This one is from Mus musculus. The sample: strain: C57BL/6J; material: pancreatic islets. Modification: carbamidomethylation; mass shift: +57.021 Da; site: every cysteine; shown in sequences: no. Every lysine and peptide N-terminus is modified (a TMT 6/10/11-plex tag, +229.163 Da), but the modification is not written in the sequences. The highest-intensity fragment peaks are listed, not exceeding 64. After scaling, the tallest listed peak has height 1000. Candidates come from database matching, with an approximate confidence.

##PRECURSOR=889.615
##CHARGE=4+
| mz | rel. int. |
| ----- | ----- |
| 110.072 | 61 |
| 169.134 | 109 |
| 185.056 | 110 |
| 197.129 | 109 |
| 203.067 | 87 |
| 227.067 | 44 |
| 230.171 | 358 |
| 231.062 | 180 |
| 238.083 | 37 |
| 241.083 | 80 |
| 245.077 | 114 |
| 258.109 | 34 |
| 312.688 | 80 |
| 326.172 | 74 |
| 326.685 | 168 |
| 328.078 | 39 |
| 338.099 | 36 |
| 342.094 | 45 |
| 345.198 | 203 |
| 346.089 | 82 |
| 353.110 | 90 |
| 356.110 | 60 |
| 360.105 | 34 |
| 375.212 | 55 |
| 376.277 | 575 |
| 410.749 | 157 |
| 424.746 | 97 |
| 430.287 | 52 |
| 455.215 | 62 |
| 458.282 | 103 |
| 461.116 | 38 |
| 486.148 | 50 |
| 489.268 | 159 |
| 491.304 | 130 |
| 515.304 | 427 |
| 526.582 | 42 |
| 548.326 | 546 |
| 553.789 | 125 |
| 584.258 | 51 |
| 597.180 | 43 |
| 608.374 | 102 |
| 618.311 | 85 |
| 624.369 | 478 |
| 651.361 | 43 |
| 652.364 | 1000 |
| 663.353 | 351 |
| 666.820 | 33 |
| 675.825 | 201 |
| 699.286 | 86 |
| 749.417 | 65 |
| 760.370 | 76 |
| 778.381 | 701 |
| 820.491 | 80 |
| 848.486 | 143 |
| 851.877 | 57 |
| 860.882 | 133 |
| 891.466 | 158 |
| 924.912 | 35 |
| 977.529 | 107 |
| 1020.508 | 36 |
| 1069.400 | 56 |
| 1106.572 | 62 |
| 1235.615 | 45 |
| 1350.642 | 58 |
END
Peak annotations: 376.28 is y1, 491.30 is y2, 548.33 is y3, 663.35 is y4, 778.38 is y5, 891.47 is y6, 1020.51 is y7, 345.20 is b1, 458.28 is b2, 515.30 is b3, 652.36 is b4, 326.69 is b4 2+, 749.42 is b5, 375.21 is b5 2+, 848.49 is b6, 424.75 is b6 2+, 977.53 is b7, 489.27 is b7 2+, 1106.57 is b8, 553.79 is b8 2+, 1235.62 is b9, 618.31 is b9 2+, 1350.64 is b10, 675.83 is b10 2+, 760.37 is y5-H2O, 666.82 is b10-H2O 2+, 860.88 is b14-H3PO4 2+, 924.91 is b15-H3PO4 2+, 430.29 is a2, 624.37 is a4, 820.49 is a6, 169.13 is internal-PV-CO, 197.13 is internal-PV, 203.07 is internal-DD-CO, 227.07 is internal-ED-H2O, 231.06 is internal-DD, 245.08 is internal-ED, 258.11 is internal-QE, 326.17 is internal-PVE, 342.09 is internal-EDD-H2O, 346.09 is internal-DDD, 360.11 is internal-EDD, 455.22 is internal-PVEE, 461.12 is internal-DDDD, 584.26 is internal-PVEEE, 699.29 is internal-PVEEED, 110.07 is imm(H), 230.17 is cleaved tag
Peptide call: DLGHPVEEEDES[Phospho]GDQEDDDDEIDDGDK [99%]
Source protein: General vesicular transport factor p115 (Uso1, Q9Z1Z0)
Protein positions: 929-955
Protein's organism: Mus musculus
Measured neutral mass: 3554.431 Da